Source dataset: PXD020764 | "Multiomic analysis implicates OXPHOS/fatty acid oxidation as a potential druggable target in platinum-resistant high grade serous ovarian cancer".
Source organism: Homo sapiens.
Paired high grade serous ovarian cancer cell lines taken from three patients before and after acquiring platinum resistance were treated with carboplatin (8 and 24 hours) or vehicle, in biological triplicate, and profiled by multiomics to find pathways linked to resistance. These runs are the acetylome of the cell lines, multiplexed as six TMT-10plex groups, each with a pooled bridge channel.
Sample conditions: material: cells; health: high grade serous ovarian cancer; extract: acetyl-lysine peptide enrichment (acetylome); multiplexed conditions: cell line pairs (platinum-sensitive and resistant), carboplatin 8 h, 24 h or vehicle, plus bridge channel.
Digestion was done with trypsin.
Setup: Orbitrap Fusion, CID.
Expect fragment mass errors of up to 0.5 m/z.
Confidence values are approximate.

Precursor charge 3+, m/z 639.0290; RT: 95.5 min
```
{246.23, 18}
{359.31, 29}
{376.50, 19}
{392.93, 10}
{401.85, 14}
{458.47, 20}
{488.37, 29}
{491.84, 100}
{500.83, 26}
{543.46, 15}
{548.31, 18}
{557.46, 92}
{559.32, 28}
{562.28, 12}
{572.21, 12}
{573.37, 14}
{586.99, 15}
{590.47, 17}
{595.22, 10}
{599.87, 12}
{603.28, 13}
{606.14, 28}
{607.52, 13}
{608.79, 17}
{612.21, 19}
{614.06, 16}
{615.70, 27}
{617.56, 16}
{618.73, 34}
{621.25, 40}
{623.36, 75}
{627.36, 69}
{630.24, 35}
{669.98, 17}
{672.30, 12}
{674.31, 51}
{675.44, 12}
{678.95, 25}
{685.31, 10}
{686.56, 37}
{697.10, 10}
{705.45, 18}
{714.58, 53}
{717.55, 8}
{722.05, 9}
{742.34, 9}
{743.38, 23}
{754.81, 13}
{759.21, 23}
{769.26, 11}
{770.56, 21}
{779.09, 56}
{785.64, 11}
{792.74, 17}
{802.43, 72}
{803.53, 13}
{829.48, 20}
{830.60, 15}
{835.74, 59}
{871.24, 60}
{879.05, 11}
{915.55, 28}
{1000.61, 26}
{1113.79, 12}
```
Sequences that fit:
  [+229.1629]-ELTIGSK[+42.0106]LQDAEIAR - 0.99
PTMs: a TMT 6/10/11-plex tag on the N-terminus and acetylation on K7; Molecular formula: C80[13C]4H144N21[15N]O28; Precursor error: +1.4 ppm; Intensity explained: 60%; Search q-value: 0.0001; Neutral mass: 1914.065 Da
Marked peaks:
- y(2), 246.23
- y(3), 359.31
- y(7)++, 401.85
- y(8)++, 458.47
- y(4), 488.37
- b(7)-H2O++, 491.84
- b(7)++, 500.83
- y(9)++, 543.46
- b(8)++, 557.46
- y(5), 559.32
- b(3), 573.37
- y(10)++, 586.99
- y(11)++, 615.70
- b(9)++, 621.25
- b(10)-H2O++, 669.98
- y(6), 674.31
- y(6) iso1, 675.44
- b(10)++, 678.95
- b(4), 686.56
- b(11)-H2O++, 705.45
- b(11)++, 714.58
- y(14)++ or b(12)++, 779.09
- y(7), 802.43
- y(7) iso1, 803.53
- b(13)++, 835.74
- b(14)++, 871.24
- y(8), 915.55
- b(7), 1000.61
- b(8), 1113.79